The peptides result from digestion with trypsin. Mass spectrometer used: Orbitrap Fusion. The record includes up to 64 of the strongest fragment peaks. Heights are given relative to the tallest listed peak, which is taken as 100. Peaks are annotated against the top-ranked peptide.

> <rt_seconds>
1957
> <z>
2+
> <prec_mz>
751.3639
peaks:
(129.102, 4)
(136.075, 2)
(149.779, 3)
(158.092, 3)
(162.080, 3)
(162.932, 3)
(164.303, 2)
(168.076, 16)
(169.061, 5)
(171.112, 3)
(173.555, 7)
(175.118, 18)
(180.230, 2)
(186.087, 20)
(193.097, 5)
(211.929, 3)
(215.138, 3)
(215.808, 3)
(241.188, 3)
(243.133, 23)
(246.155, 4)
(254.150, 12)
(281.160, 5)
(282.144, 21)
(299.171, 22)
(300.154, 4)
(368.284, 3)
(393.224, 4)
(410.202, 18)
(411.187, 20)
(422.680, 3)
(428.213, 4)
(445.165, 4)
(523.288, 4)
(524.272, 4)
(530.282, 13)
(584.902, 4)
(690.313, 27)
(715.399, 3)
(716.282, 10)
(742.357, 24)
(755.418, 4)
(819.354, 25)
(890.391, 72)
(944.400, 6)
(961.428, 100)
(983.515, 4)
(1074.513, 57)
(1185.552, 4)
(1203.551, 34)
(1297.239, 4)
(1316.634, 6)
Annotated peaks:
175.118,y1+
246.155,y2+
393.224,y3+
530.282,y4+
690.313,y5+
819.354,y6+
890.391,y7+
961.428,y8+
1074.513,y9+
1203.551,y10+
1316.634,y11+
186.087,b2+
299.171,b3+
428.213,b4+
944.400,y8-NH3+
1185.552,y10-H2O+
168.076,b2-H2O+
169.061,b2-NH3+
281.160,b3-H2O+
282.144,b3-NH3+
410.202,b4-H2O+
411.187,b4-NH3+
523.288,b5-H2O+
524.272,b5-NH3+
158.092,a2+
742.357,p-H2O++
171.112,int. GL
215.138,int. LE-CO
243.133,int. LE
300.154,int. GLE
445.165,int. C[Carbamidomethyl]HF
Leading candidate: QGLELAAEC[Carbamidomethyl]HFAR
Confidence: 0.99
Precursor error: -0.7 ppm
Share of listed intensity explained: 87%
Bonds covered: 11 of 12
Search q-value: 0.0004
Order taken from the database: Q1-G2